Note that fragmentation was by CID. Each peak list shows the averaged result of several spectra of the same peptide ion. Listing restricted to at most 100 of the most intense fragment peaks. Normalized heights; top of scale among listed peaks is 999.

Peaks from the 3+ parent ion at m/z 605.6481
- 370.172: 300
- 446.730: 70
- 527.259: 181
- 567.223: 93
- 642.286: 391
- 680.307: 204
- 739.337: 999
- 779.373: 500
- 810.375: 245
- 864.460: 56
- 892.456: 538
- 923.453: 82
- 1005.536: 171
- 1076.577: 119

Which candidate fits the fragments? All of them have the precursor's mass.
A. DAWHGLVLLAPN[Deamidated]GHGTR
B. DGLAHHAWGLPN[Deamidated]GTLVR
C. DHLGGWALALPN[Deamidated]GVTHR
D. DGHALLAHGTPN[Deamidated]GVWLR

Answer: A

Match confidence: very strong
Assigned peaks:
* 370.172 = y7^2
* 446.730 = b8^2
* 527.259 = y5
* 567.223 = b5
* 642.286 = y6
* 680.307 = b6
* 739.337 = y7
* 779.373 = b7
* 810.375 = y8
* 864.460 = a8
* 892.456 = b8
* 923.453 = y9
* 1005.536 = b9
* 1076.577 = b10